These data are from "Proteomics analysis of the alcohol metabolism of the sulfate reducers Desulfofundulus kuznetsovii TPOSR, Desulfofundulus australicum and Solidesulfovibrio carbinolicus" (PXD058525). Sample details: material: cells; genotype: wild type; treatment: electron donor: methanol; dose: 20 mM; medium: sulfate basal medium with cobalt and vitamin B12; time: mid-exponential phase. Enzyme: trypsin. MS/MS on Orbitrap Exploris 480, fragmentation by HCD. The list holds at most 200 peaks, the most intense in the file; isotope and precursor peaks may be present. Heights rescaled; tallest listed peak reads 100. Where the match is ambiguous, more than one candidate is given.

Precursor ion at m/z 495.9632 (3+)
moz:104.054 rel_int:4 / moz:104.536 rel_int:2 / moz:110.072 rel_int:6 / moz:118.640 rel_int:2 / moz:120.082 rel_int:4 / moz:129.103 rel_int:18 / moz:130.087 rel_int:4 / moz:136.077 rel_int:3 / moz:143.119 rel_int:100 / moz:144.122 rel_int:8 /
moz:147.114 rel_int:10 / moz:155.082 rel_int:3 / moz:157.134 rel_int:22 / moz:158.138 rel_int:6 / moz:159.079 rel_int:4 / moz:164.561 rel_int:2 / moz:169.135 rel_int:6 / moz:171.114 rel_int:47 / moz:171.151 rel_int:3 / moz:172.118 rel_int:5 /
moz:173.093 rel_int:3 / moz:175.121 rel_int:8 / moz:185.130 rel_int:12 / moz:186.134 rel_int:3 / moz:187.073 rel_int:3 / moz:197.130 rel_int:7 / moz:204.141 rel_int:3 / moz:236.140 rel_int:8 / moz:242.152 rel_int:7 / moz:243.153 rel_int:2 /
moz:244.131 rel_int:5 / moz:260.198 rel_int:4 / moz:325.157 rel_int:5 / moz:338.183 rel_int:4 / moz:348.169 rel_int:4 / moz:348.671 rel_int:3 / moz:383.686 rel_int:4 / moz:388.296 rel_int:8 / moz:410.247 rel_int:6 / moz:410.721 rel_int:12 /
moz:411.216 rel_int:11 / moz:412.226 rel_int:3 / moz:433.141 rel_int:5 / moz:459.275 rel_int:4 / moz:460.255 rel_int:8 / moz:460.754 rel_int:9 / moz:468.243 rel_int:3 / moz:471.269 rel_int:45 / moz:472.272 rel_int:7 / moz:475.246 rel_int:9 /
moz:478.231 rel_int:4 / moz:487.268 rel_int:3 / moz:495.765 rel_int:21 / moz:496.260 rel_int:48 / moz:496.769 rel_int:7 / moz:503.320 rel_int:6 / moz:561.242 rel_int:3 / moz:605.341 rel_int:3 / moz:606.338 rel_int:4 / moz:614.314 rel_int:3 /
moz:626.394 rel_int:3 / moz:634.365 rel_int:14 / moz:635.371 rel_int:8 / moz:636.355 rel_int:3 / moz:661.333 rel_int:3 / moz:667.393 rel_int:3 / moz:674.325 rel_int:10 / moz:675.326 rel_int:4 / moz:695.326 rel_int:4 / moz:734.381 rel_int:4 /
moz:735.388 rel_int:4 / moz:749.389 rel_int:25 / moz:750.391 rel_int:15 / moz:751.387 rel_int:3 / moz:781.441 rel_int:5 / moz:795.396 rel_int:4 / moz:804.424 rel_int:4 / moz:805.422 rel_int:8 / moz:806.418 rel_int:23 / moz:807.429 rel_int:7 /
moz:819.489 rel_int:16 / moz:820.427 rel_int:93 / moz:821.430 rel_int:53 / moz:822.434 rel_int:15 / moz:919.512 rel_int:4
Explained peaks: y1 +R at 175.121, y5 at 471.269, y5^2+ at 236.140, y7 +PV at 667.393, y9 +GG at 781.441, b9 at 819.489, b9^2+ at 410.247, b5-H2O at 503.320, H immonium at 110.072, y5 M+1 at 472.272
Interpretation: KLHAALAGGPVPAGAR
Reliability: fairly high, 90%
Competing matches: -
Modifications: none; Chemical formula: C66H112N22O17; Calculated mass: 1484.8576 Da; Error: +6.8 ppm; Share of listed intensity explained: 12%; Bonds covered: 4 of 15; Source protein: histidine kinase (C3Y92_13115, A0A4P6HNA7)
Further peaks fit a co-eluting peptide: AVADMDKLK, charge 2, m/z 495.77; its peaks: y1 at 147.114, b2 at 171.114, b3 at 242.152, y2 at 260.198, y3 at 388.296, y5 at 634.365, y6 at 749.389, y7 at 820.427